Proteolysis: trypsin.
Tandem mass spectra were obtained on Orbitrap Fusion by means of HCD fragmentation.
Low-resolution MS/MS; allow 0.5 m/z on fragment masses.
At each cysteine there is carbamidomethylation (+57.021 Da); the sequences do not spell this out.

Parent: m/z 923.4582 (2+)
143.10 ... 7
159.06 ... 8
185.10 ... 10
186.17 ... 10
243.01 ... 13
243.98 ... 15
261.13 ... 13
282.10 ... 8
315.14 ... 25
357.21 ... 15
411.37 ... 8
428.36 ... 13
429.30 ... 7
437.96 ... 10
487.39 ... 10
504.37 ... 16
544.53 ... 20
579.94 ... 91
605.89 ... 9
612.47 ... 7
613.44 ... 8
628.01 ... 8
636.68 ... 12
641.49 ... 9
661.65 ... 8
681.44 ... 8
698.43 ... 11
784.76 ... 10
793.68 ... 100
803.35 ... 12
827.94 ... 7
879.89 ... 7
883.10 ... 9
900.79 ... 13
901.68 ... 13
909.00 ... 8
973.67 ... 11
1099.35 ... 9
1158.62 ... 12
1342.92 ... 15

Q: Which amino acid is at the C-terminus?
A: Glutamate, symbol E.

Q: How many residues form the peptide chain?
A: 19 amino acid residues.

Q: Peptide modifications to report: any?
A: No, there is none to report.

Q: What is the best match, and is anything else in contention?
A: RGGSAMTAAAVNALANEIE (confidence 0.99)

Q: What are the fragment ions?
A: 186.17: a2 | 261.13: y2 | 411.37: b5-H2O | 437.96: b10++ | 487.39: b11++ or y4-NH3 | 504.37: y4 | 544.53: b12++ | 579.94: b13++ | 636.68: b14++ | 793.68: b17++ | 803.35: b9 | 973.67: b11 | 1158.62: b13 | 1342.92: b15

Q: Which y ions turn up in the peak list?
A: y2 and y4.